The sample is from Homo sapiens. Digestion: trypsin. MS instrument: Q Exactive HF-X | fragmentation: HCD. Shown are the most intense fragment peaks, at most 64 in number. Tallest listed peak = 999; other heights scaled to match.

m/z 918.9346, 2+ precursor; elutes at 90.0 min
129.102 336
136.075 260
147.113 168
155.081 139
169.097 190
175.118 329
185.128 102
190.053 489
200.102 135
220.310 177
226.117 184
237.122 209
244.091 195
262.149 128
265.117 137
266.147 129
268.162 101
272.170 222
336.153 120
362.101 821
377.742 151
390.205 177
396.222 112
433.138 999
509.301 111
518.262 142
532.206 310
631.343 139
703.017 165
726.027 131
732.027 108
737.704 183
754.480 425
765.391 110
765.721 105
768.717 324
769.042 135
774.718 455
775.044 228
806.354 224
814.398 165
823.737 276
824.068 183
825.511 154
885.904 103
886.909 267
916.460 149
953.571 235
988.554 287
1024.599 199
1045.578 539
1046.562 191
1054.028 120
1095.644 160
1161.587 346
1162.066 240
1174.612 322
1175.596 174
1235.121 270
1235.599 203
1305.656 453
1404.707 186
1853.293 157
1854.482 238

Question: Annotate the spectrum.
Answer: y1 +R at 175.118 | y3 +SQ at 390.205 | y4 +Q at 518.262 | y5 +L at 631.343 | y8 +PLF at 988.554 | y9 +G at 1045.578 | y10 +E at 1174.612 | y11 +M at 1305.656 | b1 +(ac)-M(ox) at 190.053 | b3 +DG at 362.101 | b4 +A at 433.138 | b5 +V at 532.206 | int(DGA) at 244.091

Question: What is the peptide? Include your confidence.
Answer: (ac)-M(ox)DGAVMEGPLFLQSQR, 99%

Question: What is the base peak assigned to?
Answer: m/z 433.138 = b4; the first 4 residues (MDGA), charge 1+.